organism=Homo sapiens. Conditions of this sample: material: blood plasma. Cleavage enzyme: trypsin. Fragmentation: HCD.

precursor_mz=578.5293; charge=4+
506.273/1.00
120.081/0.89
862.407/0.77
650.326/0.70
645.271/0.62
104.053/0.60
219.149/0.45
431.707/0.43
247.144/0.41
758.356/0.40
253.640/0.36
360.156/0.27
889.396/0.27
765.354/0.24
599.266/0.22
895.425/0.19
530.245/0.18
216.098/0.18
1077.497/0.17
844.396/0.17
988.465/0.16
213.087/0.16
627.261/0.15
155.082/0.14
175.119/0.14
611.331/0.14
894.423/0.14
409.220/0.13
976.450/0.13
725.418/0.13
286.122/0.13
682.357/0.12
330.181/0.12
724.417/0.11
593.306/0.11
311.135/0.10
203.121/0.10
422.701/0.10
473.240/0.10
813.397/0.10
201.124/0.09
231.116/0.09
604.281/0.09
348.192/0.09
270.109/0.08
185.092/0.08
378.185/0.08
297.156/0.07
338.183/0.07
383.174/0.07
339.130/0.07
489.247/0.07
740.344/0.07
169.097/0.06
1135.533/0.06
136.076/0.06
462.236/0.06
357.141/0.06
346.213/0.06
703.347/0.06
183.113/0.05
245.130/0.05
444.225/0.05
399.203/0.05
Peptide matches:
1. PGMPFDLMVFVTNPDGSPAYR (0.99)
Mods: none | Theoretical neutral mass: 2310.0813 Da | Explained intensity: 89% | Source protein: Complement C3 (C3, P01024) | Species: Homo sapiens | Residues whose order the peaks leave open: P1-G2
What each peak is:
506.273/1.00 y4
120.081/0.89 imm. F
862.407/0.77 y8
650.326/0.70 y6
645.271/0.62 b6
104.053/0.60 imm. M
219.149/0.45 internal VF-28
431.707/0.43 y8^2
247.144/0.41 internal VF
758.356/0.40 b7
253.640/0.36 y4^2
360.156/0.27 internal PFD
889.396/0.27 b8
765.354/0.24 y7
599.266/0.22 none
895.425/0.19 none
530.245/0.18 b5
216.098/0.18 internal TN
1077.497/0.17 y10
844.396/0.17 y8-18
988.465/0.16 b9
213.087/0.16 internal PD
627.261/0.15 b6-18
155.082/0.14 b2
175.119/0.14 y1
611.331/0.14 none
894.423/0.14 none
409.220/0.13 y3
976.450/0.13 y9
725.418/0.13 none
286.122/0.13 b3
682.357/0.12 none
330.181/0.12 internal FVT-18
724.417/0.11 none
593.306/0.11 y5
311.135/0.10 none
203.121/0.10 internal MV-28
422.701/0.10 y8-18^2
473.240/0.10 internal PFDL
813.397/0.10 none
201.124/0.09 internal VT
231.116/0.09 internal MV
604.281/0.09 internal PFDLM
348.192/0.09 internal FVT
270.109/0.08 internal PDG
185.092/0.08 internal SP
378.185/0.08 internal MVF
297.156/0.07 y5^2
338.183/0.07 y2
383.174/0.07 b4
339.130/0.07 none
489.247/0.07 y4-17
740.344/0.07 b7-18
169.097/0.06 internal PA
1135.533/0.06 b10
136.076/0.06 imm. Y
462.236/0.06 internal FVTN
357.141/0.06 internal PDGS
346.213/0.06 internal VFV
703.347/0.06 y13-17^2
183.113/0.05 internal VT-18
245.130/0.05 y4-17^2
444.225/0.05 none
399.203/0.05 none